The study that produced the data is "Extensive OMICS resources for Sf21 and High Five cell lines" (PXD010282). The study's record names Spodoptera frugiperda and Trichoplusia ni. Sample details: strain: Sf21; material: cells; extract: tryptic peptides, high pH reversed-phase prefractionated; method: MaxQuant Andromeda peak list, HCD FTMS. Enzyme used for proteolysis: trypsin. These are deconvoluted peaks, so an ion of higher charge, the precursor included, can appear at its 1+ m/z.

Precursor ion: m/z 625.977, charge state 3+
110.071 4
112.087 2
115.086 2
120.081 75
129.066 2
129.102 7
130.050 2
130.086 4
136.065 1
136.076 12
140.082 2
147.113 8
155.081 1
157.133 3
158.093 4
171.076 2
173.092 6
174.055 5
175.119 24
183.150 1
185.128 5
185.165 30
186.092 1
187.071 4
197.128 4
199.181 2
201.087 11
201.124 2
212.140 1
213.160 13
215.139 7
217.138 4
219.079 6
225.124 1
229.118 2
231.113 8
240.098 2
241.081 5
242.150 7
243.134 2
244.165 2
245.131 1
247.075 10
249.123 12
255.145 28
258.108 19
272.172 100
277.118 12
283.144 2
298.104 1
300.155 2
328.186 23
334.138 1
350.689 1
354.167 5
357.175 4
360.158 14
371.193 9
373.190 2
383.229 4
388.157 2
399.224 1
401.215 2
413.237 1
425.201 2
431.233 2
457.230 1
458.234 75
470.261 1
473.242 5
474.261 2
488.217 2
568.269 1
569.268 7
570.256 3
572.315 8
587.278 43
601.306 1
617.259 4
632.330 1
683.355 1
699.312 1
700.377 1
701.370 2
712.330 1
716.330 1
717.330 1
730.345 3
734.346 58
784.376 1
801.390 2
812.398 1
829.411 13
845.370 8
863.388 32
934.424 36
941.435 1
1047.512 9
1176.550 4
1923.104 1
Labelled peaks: 112.087 immonium R-NH3, 120.081 immonium F, 157.133 internal LA-CO, 158.093 y1-NH3, 173.092 internal AE-CO, 175.119 y1, 185.128 internal LA, 185.165 a2, 187.071 internal EG, 201.087 internal AE, 201.124 internal LD-CO, 213.160 b2, 215.139 internal EL-CO, 217.138 internal MI-CO, 219.079 internal DM-CO, 225.124 internal EL-H2O, 229.118 internal LD, 240.098 internal QE-H2O, 242.150 internal IQ, 243.134 internal EL, 245.131 internal MI, 247.075 internal DM, 249.123 internal EF-CO, 255.145 y2-NH3, 258.108 internal QE, 272.172 y2, 277.118 internal EF, 328.186 b3, 334.138 internal FEG, 360.158 internal LDM, 371.193 internal IQE, 373.190 internal MIQ, 401.215 y3, 458.234 y4, 473.242 internal LDMI, 488.217 internal DMIQ, 569.268 y5-H2O, 570.256 y5-NH3, 572.315 b5, 587.278 y5, 700.377 b6, 716.330 y6-H2O, 734.346 y6, 829.411 b7, 845.370 y7-H2O, 863.388 y7, 934.424 y8, 1047.512 y9, 1176.550 y10
Best hit: VLDMIQELAEFEGEPR
Certainty: confident, 99%
Chemical formula: C82H130N20O28S; Calculated mass: 1874.9084 Da; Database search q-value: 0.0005; Protein: Thialysine N-epsilon-acetyltransferase (LOC118262628, A0A9R0CUT4); Location: 32-47; Observed mass: 1874.909 Da; Stretches of unproven order: V1-L2, M4-I5